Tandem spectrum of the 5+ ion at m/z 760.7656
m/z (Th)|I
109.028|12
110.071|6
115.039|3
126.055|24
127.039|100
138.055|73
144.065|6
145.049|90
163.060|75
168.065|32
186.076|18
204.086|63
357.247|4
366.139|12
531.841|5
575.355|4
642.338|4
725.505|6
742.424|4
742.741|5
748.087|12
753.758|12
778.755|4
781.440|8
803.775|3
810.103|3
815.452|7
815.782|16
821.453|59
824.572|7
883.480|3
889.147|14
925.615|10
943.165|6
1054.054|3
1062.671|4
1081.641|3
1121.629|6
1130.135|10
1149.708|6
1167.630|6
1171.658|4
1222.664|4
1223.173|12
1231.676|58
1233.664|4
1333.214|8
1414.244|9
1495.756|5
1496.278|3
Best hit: WDRIAPASN[+1540.5285]VSHTVVLRPLK, probability 90%
Modified residues: an N-glycan of composition HexNAc2Hex7 on N9; Molecular formula: C160H263N33O72; Calculated monoisotopic mass: 3798.7933 Da; Error: -0.4 ppm; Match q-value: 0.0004; Species: Mus musculus; Neutral mass: 3798.792 Da
Explained peaks: HexNAc fragment = 138.06 | HexNAc = 204.09 | Y1+++ = 821.45 | Y1++ = 1231.68 | HexNAc-2H2O = 168.07 | HexNAc-H2O = 186.08 | Y2+++ = 889.15 | HexHexNAc = 366.14 | Y0+++ = 753.76 | y8 = 925.62 | Y0++ = 1130.14 | Y3++ = 1414.24 | Y2++ = 1333.21 | y7 = 824.57 | Y3+++ = 943.17 | HexNAc fragment = 144.07 | y6 = 725.51 | y10 = 1149.71 | imm(H) = 110.07 | y9++ = 531.84 | y9 = 1062.67 | b5 = 642.34 | y3 = 357.25 | y10++ = 575.36

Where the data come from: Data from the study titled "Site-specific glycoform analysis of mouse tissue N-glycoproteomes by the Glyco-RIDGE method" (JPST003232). Sample source (organism): Mus musculus. Experimental condition: material: stomach. The protease used was trypsin. The mass spectrometer used for acquisition was LTQ Orbitrap Velos.